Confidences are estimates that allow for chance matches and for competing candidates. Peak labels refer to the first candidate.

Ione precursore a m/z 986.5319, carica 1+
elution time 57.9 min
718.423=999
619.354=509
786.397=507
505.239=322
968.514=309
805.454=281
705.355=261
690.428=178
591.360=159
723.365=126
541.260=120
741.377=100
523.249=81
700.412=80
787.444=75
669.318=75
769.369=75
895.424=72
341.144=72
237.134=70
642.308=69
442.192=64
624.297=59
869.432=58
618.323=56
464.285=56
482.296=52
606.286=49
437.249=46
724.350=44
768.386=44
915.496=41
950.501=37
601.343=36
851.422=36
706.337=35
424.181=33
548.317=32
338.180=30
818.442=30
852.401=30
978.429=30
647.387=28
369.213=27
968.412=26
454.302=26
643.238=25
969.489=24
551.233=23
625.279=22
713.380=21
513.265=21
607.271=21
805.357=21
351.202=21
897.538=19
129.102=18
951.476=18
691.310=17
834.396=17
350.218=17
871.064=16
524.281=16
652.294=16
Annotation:
237.134: int(HV)
338.180: int(SLH)
350.218: int(LHV)
351.202: b4-H2O
369.213: b4
437.249: int(SLHV)
454.302: a5
464.285: b5-H2O
482.296: b5
505.239: y4
548.317: int(PISLH)
591.360: a6
601.343: b6-H2O
618.323: y5
619.354: b6
647.387: int(PISLHV)
690.428: a7
700.412: b7-H2O
705.355: y6
718.423: b7
787.444: b8-H2O
805.454: b8
818.442: y7
915.496: y8
968.514: parent-H2O
Top hit: APISLHVSY - 99%
Modifications: none | Molecular formula: C46H71N11O13 | Calculated mass: 985.5233 Da | Bonds covered: 8 of 8 | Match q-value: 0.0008 | Source protein: Sialoadhesin (SIGLEC1, Q9BZZ2) | Residues: 974-982 | Observed mass: 985.525 Da | Order taken from the database: none

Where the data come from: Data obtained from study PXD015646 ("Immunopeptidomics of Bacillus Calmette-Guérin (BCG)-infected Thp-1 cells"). Sample conditions: organism: Homo sapiens infected with Mycobacterium bovis BCG; strain: THP-1; material: macrophage-like cells (PMA-differentiated); treatment: infection with BCG-GFP; extract: HLA class I-bound peptides (W6/32 immunoprecipitation); fraction: pooled even HPLC fractions. The peptides were measured without protease digestion. For these measurements the instrument was Orbitrap Fusion Lumos.